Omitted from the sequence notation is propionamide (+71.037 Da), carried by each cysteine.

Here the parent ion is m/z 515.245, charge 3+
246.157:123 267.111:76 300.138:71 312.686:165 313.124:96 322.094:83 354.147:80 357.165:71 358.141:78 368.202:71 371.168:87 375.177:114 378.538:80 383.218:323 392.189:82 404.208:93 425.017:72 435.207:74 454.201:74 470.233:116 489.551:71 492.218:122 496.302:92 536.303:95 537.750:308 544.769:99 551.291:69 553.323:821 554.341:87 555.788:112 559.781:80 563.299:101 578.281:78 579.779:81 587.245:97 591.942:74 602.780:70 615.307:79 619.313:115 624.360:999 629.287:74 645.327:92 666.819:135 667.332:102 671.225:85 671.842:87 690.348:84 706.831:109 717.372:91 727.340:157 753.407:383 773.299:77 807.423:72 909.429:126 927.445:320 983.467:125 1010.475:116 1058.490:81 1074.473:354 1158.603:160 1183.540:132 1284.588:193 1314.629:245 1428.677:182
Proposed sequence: NQQVM[Oxidation]CEAGLHAR - 99%
Molecular formula: C61H102N22O21S2
Theoretical neutral mass: 1542.7031 Da
Bonds covered: 9 of 12
From protein: WD repeat and FYVE domain-containing protein 3 (WDFY3, Q8IZQ1)
Residues: 891-903
Taxon: Homo sapiens
Neutral mass: 1542.713 Da
Assigned peaks: 624.360 is y6; 553.323 is y5; 753.407 is y7; 1074.473 is y9; 383.218 is y3; 927.445 is y8; 537.750 is y9^2+; 1284.588 is y11-NH3; 312.686 is y6^2+; 909.429 is y8-H2O; 246.157 is y2; 470.233 is b4; 706.831 is y12-NH3^2+; 536.303 is y5-NH3; 496.302 is y4; 371.168 is b3; 354.147 is b3-NH3; 578.281 is y10-H2O^2+; 773.299 is b6-H2O; 368.202 is y7-H2O^2+

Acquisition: The sample under study is from Homo sapiens. Recorded for this sample: material: cerebral cortex; clinical group: chronic traumatic encephalopathy; extract: sarkosyl-insoluble fraction. Enzyme used for proteolysis: trypsin. The measurements were made on timsTOF Pro.